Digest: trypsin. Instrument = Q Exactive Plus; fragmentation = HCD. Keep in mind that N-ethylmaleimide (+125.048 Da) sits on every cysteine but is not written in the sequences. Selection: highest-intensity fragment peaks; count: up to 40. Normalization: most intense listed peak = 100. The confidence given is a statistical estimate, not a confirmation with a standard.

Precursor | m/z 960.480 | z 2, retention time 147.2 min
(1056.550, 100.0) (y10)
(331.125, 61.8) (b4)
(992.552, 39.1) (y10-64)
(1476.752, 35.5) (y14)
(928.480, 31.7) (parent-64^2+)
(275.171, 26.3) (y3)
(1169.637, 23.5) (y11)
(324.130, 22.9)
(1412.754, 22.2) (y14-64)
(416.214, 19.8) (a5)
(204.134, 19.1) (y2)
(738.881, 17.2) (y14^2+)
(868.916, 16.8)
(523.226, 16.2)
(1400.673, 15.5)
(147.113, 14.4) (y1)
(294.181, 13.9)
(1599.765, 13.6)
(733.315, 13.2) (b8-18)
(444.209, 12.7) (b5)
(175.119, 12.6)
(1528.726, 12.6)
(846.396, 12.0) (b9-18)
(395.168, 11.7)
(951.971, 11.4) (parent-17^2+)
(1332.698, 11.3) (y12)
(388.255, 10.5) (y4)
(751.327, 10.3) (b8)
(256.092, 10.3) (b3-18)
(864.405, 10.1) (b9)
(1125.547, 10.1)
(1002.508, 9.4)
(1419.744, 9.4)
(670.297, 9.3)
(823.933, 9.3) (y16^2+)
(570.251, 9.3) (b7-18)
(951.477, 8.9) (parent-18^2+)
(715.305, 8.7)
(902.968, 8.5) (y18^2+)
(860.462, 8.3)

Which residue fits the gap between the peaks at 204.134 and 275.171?
A difference of 71.037 is observed; it matches alanine (A), residue mass 71.037.

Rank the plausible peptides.
DSAGIGSYLPSHM[+15.9949]SLLAGK - almost certain

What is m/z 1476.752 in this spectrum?
The signal at m/z 1476.752 corresponds to y14, namely the last 14 residues (GSYLPSHMSLLAGK), charge 1+.

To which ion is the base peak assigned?
The peak at m/z 1056.550 belongs to y10, i.e. the last 10 residues (PSHMSLLAGK), charge 1+.

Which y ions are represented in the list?
y1, y2, y3, y4, y10, y11, y12, y14, y16 and y18.

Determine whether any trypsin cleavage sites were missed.
The peptide contains none.